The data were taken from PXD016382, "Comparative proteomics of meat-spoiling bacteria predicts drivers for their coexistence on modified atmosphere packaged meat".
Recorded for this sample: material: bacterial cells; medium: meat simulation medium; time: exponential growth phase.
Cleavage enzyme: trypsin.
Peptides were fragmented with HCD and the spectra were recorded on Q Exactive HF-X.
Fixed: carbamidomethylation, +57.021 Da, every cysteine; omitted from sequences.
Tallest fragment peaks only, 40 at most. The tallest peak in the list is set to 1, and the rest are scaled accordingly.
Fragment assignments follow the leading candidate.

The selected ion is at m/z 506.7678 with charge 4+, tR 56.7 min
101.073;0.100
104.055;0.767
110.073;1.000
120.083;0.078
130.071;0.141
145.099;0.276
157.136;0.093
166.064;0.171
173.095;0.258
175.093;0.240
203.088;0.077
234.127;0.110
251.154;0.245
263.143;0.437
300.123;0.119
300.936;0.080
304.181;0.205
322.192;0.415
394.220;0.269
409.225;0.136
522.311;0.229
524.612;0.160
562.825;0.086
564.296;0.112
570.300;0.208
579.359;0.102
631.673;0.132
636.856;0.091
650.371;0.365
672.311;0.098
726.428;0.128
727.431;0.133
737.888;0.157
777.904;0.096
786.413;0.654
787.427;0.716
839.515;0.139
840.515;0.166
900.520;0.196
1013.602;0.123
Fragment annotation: 409.225 is y3 | 522.311 is y4 | 650.371 is y5 | 787.427 is y6 | 394.220 is y6^2 | 900.520 is y7 | 1013.602 is y8 | 636.856 is y10^2 | 737.888 is y12^2 | 786.413 is y13^2 | 524.612 is y13^3 | 570.300 is y14^3 | 631.673 is y16^3 | 203.088 is b2 | 562.825 is y9-17^2 | 777.904 is y13-17^2 | 175.093 is a2 | 251.154 is IH internal | 300.123 is PSD internal | 322.192 is AIH internal | 672.311 is PSDMQL internal | 101.073 is imm(Q) | 104.055 is imm(M) | 110.073 is imm(H) | 120.083 is imm(F)
Candidate: MAIHPSDMQLIHQLFSR
P(correct): 99%
Mods: none; Theoretical neutral mass: 2023.0132 Da; Precursor error: +14.3 ppm; Share of listed intensity explained: 73%; Protein: Heat-inducible transcription repressor HrcA (hrcA, A0A1D2JWR9); Measured neutral mass: 2023.042 Da; Stretches of unproven order: S6-D7, M8-Q9, F15-R17